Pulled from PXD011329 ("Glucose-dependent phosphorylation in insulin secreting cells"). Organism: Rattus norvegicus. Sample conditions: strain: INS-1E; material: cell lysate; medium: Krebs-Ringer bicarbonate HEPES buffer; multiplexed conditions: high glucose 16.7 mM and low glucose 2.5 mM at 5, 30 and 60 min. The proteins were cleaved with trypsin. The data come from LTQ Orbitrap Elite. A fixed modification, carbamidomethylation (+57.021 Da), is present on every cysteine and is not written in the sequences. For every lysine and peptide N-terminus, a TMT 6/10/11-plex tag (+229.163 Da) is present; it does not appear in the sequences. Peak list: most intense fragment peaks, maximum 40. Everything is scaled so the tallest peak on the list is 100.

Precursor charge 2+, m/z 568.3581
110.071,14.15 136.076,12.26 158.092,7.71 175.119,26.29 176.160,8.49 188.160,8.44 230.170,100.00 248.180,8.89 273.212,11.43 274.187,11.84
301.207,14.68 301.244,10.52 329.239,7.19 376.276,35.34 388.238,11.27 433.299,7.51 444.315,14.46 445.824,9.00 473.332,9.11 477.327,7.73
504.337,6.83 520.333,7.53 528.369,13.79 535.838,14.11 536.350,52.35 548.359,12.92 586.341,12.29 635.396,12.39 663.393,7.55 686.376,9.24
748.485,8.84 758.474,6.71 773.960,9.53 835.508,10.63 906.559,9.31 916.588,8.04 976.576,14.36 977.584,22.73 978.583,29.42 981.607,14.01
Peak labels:
* 376.276 = y1 +K
* 477.327 = y2 +T
* 635.396 = y4 +GT
* 748.485 = y5 +L
* 835.508 = y6 +S
* 301.207 = b1 +A
* 388.238 = b2 +S
* 273.212 = a1
* 473.332 = a3
* 230.170 = intact tag
Candidate: ASLGTTK
Match confidence: 99%
Intensity explained: 36%; Cleavages seen: 5 of 6; From protein: CCR4-NOT transcription complex, subunit 4 (Cnot4, A0ABZ3NNF0); Residues: 188-194; Protein's organism: Rattus norvegicus; Precursor neutral mass: 1134.702 Da